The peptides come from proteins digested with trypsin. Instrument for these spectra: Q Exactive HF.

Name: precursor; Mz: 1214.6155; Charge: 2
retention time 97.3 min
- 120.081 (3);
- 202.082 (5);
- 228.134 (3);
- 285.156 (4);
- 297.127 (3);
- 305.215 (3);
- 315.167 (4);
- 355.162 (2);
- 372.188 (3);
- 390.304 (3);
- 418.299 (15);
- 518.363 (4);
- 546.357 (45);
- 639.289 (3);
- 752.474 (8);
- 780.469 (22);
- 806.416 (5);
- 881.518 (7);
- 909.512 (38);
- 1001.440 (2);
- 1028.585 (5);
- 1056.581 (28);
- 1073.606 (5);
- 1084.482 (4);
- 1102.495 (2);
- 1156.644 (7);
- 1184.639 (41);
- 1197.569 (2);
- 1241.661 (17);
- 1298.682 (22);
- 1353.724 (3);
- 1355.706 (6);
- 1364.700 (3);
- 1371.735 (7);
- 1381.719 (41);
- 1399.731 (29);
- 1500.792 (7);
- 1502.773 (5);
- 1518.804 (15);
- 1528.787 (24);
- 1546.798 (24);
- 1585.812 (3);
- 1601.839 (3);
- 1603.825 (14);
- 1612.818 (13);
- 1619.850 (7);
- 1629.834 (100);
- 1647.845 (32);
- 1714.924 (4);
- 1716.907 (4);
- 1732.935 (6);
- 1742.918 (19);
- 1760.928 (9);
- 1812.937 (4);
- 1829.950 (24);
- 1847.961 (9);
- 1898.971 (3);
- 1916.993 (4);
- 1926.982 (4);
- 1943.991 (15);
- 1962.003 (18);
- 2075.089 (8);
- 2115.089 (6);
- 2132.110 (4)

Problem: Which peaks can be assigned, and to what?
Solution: y2 (297.127), b1 (418.299), b2 (546.357), b4 (780.469), b5 (909.512), b6 (1056.581), b7 (1184.639), b8 (1241.661), b9 (1298.682), b10 (1399.731), b11 (1546.798), b12 (1647.845), b13 (1760.928), b14 (1847.961), b15 (1962.003), b16 (2075.089), b17 (2132.110), b10-18 (1381.719), b11-18 (1528.787), b12-18 (1629.834), b13-18 (1742.918), b14-18 (1829.950), b15-18 (1943.991), b17-17 (2115.089), a1 (390.304), a2 (518.363), a4 (752.474), a5 (881.518), a6 (1028.585), a7 (1156.644), a10 (1371.735), a11 (1518.804), a12 (1619.850), a13 (1732.935), SN internal (202.082), NL internal (228.134), NLG internal (285.156), ISN internal (315.167), SNLG internal (372.188), PHEFQ internal (639.289), imm F (120.081), cleaved tag (305.215)

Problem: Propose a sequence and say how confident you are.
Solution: (tmtpro)-LQPHEFQGGTFTISNLGMF (0.99)

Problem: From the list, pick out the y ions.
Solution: y2.